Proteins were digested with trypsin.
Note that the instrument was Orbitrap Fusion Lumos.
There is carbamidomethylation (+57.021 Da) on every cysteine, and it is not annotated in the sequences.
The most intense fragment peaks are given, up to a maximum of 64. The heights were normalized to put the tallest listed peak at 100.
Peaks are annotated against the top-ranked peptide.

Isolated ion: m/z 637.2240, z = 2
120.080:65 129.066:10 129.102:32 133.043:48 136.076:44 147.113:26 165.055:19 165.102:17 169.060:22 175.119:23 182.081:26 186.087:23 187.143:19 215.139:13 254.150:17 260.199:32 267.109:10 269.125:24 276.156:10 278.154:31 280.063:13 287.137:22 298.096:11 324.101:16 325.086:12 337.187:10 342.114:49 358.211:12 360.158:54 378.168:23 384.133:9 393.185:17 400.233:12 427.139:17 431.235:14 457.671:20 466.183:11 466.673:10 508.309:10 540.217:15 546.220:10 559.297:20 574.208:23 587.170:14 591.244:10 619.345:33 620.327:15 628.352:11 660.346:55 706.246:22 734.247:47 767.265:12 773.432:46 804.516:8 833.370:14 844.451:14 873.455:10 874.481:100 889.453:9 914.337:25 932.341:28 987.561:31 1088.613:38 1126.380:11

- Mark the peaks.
  y1 +Y (182.081), y2 +C (342.114), y4 +PT (540.217), y8 (1126.380), b4 (574.208), b5 +C (734.247), b7 +PT (932.341), b7²⁺ (466.673), y2-H2O (324.101), b7-H2O (914.337), b7-H2O²⁺ (457.671), a5 (706.246), internal-CEH (427.139), internal-CEHC (587.170), immonium F (120.080), immonium C(cam) (133.043), immonium Y (136.076)

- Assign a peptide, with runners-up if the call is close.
  FCEHCPTCY
Conf.: very high, 98%

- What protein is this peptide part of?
  Integrin beta-8 (ITGB8, P26012), residues 623 to 631.